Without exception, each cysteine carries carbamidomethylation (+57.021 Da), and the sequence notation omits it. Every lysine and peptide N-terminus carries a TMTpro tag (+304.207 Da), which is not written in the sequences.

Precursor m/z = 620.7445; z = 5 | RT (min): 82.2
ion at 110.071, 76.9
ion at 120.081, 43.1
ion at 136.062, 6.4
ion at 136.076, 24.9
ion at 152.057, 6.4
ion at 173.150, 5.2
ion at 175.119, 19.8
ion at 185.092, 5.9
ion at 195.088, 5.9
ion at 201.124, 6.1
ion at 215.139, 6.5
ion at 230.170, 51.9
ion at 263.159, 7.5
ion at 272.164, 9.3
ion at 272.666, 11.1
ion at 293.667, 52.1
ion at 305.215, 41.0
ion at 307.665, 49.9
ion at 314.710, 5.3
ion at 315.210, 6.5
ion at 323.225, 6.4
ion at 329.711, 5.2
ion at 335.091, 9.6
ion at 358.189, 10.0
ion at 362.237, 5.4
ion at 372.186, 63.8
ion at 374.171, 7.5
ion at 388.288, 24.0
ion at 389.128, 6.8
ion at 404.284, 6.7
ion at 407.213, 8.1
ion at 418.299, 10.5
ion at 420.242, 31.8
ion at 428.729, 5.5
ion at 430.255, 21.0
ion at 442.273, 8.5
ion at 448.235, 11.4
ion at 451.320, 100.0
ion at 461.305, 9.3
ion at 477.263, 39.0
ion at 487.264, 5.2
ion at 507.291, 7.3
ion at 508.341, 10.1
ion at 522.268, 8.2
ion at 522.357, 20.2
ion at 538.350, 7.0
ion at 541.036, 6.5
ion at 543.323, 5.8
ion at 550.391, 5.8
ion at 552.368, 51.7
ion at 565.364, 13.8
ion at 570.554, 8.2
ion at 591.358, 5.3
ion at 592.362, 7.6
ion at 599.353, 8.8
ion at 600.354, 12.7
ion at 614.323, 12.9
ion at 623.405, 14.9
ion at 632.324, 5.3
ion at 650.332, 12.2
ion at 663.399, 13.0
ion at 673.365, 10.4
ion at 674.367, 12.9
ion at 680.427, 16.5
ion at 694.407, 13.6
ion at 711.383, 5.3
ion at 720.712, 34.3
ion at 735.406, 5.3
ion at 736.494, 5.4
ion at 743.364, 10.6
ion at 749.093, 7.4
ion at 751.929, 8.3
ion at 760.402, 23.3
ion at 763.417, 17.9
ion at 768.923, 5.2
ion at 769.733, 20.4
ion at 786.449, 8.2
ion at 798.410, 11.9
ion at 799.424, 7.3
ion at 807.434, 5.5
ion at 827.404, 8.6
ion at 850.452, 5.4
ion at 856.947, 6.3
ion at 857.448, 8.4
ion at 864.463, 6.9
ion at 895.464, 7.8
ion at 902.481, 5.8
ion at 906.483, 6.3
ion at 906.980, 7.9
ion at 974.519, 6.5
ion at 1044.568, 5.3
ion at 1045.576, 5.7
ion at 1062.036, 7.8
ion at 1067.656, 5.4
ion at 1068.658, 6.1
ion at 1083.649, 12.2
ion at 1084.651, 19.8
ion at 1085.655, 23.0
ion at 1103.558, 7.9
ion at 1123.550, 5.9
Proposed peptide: N[Deamidated]GHEIKVDEERENFLQTK
Confidence in the match: 99%
PTMs: deamidation on N1
Calculated mass: 3098.6818 Da
Cleavages seen: 13 of 17
Source protein: Large ribosomal subunit protein uL1m (MRPL1, Q9BYD6)
Position in protein: 239-256
Species: Homo sapiens
Residues the ladder does not order: E9-N13
Peak assignments:
110.071	imm(H)
120.081	imm(F)
195.088	int(GH)
305.215	cleaved tag
307.665	b3++
372.186	b4++
420.242	b1
428.729	b5++
430.255	b6+++
451.320	y1
477.263	b2
552.368	y2
614.323	b3
663.399	y3-NH3
680.427	y3
694.407	b7++
720.712	b13+++
743.364	b4
751.929	b8++
769.733	b14+++
786.449	y14+++
799.424	y10++
807.434	b15+++
856.947	y11++
857.448	y11++ isotope
906.483	y12++
906.980	y12++ isotope

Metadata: The sample was taken from Homo sapiens. Protease for the digest: trypsin. Which instrument and fragmentation? Orbitrap Exploris 480 and HCD.